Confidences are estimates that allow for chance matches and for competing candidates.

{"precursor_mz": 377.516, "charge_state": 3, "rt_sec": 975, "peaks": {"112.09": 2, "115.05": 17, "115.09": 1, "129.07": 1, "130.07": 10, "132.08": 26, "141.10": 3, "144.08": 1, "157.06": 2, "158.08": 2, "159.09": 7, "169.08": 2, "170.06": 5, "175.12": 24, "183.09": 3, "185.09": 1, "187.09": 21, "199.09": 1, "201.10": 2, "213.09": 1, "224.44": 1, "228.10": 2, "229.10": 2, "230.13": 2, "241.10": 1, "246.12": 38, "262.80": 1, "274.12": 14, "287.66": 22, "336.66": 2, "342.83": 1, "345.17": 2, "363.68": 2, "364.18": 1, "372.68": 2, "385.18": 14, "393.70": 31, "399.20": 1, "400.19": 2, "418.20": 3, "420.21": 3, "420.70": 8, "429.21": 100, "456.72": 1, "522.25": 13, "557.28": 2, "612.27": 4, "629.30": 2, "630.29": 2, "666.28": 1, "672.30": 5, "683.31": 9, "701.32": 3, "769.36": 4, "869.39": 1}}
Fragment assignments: imm(R-NH3) 112.09, imm(W) 159.09, y1 175.12, PD-CO internal 185.09, PD internal 213.09, a2 246.12, y6^3 262.80, b2 274.12, y4^2 287.66, y5-NH3^2 336.66, y5^2 345.17, y6-NH3^2 385.18, y6^2 393.70, y3-H2O 400.19, y3 418.20, y7-H2O^2 420.21, y7-NH3^2 420.70, y7^2 429.21, y8^2 522.25, y4-NH3 557.28, PDRQD internal 612.27, y5-NH3 672.30, y6-NH3 769.36
Match: SWAPDRQDR, high
PTMs: none; Elemental formula: C47H71N17O16; Matched intensity: 70%; Cleavages seen: 7 of 8; Neutral mass: 1129.526 Da

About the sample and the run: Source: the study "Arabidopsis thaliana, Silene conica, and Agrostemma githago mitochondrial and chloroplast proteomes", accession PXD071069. The study asks how loss of mitochondrial tRNA and ribosomal protein genes has reshaped the mitochondrial translation machinery, by comparing proteomes of purified mitochondria, purified chloroplasts and total leaf tissue across flowering plants with different mitochondrial gene content. Two biological replicates were taken per species and sample type. This subset holds the Arabidopsis thaliana purified chloroplast replicates. Sample conditions: organism: Arabidopsis thaliana; strain: Col-0; material: purified chloroplasts from rosette leaves; time: about 9 weeks after sowing; medium: potting mix, short day (10 h light); extract: PreOmics iST lysis, S-trap tryptic digest. Digestion enzyme: trypsin. Tandem mass spectra were obtained on Q Exactive HF by means of HCD fragmentation.